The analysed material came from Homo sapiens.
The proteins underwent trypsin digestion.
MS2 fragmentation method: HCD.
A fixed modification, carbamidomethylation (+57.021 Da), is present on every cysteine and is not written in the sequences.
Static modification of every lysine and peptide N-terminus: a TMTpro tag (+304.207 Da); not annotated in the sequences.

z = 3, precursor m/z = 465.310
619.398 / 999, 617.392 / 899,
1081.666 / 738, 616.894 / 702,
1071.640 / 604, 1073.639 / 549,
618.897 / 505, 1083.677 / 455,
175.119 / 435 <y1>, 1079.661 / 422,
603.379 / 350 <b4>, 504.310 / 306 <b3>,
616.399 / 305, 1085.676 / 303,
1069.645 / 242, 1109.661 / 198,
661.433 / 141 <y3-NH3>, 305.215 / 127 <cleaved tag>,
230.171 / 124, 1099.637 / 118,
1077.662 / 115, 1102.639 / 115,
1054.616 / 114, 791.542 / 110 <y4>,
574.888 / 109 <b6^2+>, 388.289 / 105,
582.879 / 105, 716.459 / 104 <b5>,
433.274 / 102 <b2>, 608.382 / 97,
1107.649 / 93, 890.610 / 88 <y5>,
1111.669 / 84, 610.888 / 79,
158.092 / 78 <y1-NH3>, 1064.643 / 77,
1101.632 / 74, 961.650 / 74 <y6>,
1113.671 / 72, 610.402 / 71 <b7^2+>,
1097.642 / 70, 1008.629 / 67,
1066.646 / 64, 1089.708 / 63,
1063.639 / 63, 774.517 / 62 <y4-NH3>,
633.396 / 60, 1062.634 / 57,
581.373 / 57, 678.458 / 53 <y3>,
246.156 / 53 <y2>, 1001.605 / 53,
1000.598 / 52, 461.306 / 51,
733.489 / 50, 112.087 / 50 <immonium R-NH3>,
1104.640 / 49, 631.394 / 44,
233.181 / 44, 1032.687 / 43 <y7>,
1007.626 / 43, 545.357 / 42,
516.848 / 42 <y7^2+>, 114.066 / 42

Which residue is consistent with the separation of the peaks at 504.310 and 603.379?
A residue mass of 99.068, that of valine (V), matches the observed gap of 99.069.

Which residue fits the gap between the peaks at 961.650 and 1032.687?
Difference 71.037, in line with alanine (A) (residue mass 71.037).

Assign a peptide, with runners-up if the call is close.
1) GAAVIKAR: 0.99